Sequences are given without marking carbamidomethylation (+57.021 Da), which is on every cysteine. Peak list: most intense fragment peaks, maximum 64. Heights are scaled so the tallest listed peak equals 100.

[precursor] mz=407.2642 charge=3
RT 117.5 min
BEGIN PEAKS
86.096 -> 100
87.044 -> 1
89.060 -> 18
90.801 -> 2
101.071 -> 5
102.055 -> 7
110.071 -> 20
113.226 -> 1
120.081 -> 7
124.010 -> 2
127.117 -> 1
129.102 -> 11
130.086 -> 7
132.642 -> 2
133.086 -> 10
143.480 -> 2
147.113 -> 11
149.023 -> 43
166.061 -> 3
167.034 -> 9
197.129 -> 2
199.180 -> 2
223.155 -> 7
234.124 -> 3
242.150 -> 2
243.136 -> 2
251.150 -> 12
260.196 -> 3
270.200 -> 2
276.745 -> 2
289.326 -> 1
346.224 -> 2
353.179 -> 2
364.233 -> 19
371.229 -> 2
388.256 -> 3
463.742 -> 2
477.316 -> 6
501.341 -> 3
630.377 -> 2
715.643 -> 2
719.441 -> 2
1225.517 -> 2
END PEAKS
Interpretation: LLHILEIQLK
Chance of being right: 0.90
Not ruled out: LHLILEIQLK (prob. 0.10)
Modifications: none
Elemental formula: C58H102N14O14
Theoretical neutral mass: 1218.7700 Da
Error: +0.6 ppm
Matched intensity: 65%
Bond coverage: 7 of 9
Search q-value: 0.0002
Source protein: Polyphosphate kinase (ppk, O25654)
Protein positions: 628-637
Taxon: Helicobacter pylori
Order taken from the database: L1-H3
Interpreted peaks, taking the likeliest candidate: 86.096: L/I immonium, 110.071: H immonium, 364.233: b3, 251.150: int(LH), 129.102: y1-H2O, 147.113: y1, 223.155: int(LH-CO), 102.055: E immonium, 130.086: y1-NH3, 477.316: b4, 101.071: Q immonium, 501.341: y4, 260.196: y2, 388.256: y3, 242.150: int(IQ), 630.377: y5, 371.229: y3-NH3, 719.441: b6, 346.224: b3-H2O, 199.180: a2

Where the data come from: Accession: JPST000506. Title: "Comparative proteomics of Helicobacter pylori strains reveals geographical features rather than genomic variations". Sample conditions: organism: Helicobacter pylori. Proteins were digested with trypsin.